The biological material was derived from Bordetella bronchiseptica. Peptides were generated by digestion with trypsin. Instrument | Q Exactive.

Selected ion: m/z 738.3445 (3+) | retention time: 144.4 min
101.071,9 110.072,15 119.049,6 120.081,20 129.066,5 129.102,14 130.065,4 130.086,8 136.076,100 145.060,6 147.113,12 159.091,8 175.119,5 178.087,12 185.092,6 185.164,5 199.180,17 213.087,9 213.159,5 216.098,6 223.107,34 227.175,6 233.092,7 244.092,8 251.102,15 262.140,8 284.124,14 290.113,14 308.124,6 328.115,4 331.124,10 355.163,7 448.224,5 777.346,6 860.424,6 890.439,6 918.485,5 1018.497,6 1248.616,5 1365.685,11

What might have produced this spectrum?
YSGADPDAAPLHQLGSGQWDK (prob. 99%)

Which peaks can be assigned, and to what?
136.08 imm(Y)
223.11 a2
251.10 b2
110.07 imm(H)
129.10 y1-18
290.11 b3-18
284.12 internal ADP
147.11 y1
1365.69 y12
331.12 internal SGAD
213.09 internal DP
101.07 imm(Q)
159.09 imm(W)
262.14 y2
130.09 y1-17
244.09 internal GAD
233.09 b2-18
355.16 internal PDAA
777.35 y7
308.12 b3
860.42 y16(2+)
145.06 internal SG
185.09 internal DP-28
216.10 y3-17(2+)
890.44 y8
1018.50 y9
129.07 internal GA
448.22 y3
328.12 internal DPD